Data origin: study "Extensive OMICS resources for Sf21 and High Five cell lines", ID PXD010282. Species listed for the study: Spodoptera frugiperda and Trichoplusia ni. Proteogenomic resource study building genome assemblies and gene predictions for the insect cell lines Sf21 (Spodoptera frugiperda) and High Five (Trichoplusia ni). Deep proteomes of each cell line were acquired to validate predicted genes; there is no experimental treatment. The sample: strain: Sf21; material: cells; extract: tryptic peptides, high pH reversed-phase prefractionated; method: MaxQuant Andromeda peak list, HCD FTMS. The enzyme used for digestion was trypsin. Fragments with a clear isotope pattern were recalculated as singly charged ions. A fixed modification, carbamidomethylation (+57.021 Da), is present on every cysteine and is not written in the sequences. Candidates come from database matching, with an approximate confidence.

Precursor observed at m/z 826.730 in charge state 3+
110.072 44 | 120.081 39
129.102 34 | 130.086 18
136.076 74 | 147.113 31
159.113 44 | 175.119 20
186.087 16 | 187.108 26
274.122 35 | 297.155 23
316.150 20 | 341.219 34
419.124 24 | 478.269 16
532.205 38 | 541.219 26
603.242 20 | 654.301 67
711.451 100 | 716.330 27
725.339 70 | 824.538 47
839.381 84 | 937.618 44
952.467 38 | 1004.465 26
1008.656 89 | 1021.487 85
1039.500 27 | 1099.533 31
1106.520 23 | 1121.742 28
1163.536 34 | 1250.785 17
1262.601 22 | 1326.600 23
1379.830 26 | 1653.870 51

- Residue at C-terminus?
  That is lysine (K).

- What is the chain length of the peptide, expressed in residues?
  Residue count: 23.

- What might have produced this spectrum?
  HCATALANLSLYGGAENQEAM[+15.9949]IK
Chance of being right: 99%

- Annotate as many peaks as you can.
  {"110.07": "imm H", "129.10": "y1-H2O", "130.09": "y1-NH3", "136.08": "imm Y", "147.11": "y1", "186.09": "internal AN", "478.27": "y4", "541.22": "b5", "654.30": "b6", "725.34": "b7", "839.38": "b8", "952.47": "b9", "1021.49": "b10-H2O", "1039.50": "b10", "1099.53": "y11-CH4SO", "1106.52": "y10", "1163.54": "y11", "1262.60": "y12-CH4SO", "1326.60": "y12"}